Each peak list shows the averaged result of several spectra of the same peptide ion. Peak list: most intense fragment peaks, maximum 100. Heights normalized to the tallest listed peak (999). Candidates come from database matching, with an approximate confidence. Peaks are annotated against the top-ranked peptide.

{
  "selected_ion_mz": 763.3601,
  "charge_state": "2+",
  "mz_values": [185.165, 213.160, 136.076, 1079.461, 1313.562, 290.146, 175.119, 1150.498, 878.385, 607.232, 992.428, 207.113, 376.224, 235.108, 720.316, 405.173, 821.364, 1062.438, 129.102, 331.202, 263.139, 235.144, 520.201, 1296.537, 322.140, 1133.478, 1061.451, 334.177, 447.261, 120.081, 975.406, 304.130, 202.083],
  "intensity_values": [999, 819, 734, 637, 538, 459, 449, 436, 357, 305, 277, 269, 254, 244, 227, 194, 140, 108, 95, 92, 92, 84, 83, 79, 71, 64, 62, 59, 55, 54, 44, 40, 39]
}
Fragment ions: 185.165 [a2], 213.160 [b2], 136.076 [Imm-Y], 1079.461 [y10], 1313.562 [y12], 290.146 [y2], 175.119 [y1], 1150.498 [y11], 878.385 [y8], 607.232 [y5], 992.428 [y9], 207.113 [internal-YA-CO], 376.224 [b3], 235.108 [internal-YA], 720.316 [y6], 405.173 [y3], 821.364 [y7], 1062.438 [y10-NH3], 263.139 [internal-VY], 235.144 [internal-VY-CO], 520.201 [y4], 1296.537 [y12-NH3], 322.140 [internal-YAS], 1133.478 [y11-NH3], 1061.451 [y10-H2O], 334.177 [internal-VYA], 447.261 [b4], 975.406 [y9-NH3], 304.130 [internal-YAS-H2O], 202.083 [internal-SN]
Ranking:
1. IVYASNGTLSDDDR (99%)
Molecular formula: C63H100N18O26
Matched intensity: 97%
Bonds covered: 12 of 13
Protein: Flagellar hook-associated protein 3 (flgL, P29744)
Protein's organism: Escherichia coli
Order not fixed by the main ion series: I1-V2

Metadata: Species: Escherichia coli. Peptide fragmentation: HCD.